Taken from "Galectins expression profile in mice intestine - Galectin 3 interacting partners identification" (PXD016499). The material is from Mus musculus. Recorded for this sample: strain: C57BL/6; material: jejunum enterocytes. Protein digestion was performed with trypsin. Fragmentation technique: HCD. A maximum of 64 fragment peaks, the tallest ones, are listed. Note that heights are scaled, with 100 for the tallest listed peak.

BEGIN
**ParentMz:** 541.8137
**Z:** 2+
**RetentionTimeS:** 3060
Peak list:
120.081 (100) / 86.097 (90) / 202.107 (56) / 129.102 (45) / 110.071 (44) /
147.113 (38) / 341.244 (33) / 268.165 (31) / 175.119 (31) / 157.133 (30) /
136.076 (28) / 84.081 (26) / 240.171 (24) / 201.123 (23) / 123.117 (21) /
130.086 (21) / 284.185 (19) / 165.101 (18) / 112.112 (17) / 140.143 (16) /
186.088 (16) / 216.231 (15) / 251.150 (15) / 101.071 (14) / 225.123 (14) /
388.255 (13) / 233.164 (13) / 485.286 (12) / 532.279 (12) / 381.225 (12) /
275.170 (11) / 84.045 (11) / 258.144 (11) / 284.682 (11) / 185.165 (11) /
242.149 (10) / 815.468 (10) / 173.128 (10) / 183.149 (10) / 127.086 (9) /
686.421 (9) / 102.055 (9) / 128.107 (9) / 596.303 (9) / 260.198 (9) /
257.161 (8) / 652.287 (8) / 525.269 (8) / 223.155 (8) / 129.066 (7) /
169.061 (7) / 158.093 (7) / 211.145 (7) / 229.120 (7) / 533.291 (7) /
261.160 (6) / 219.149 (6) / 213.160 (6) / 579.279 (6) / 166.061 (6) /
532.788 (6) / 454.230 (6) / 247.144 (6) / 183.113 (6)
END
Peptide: [Delta:H(2)C(2)]-IQEGAAVLQK (prob. 90%)
Modifications: an acetaldehyde adduct on the N-terminus; Theoretical neutral mass: 1081.6132 Da; Matched intensity: 38%; Cleavages seen: 8 of 9; From protein: ADP-ribosylation factor 4 (Arf4, P61750); Protein's organism: Mus musculus; Neutral mass: 1081.613 Da; Residues whose order the peaks leave open: I1-Q2
Ion assignments: 86.097 imm L/I | 129.102 y1-H2O | 147.113 y1 | 268.165 b2 | 84.081 imm K-NH3 | 240.171 a2 | 130.086 y1-NH3 | 112.112 a1 | 101.071 imm Q | 388.255 y3 | 275.170 y2 | 84.045 imm E-H2O | 258.144 y2-NH3 | 242.149 int. AAV | 815.468 y8 | 686.421 y7 | 102.055 imm E | 596.303 b6 | 257.161 y2-H2O | 525.269 b5 | 579.279 b6-NH3 | 454.230 b4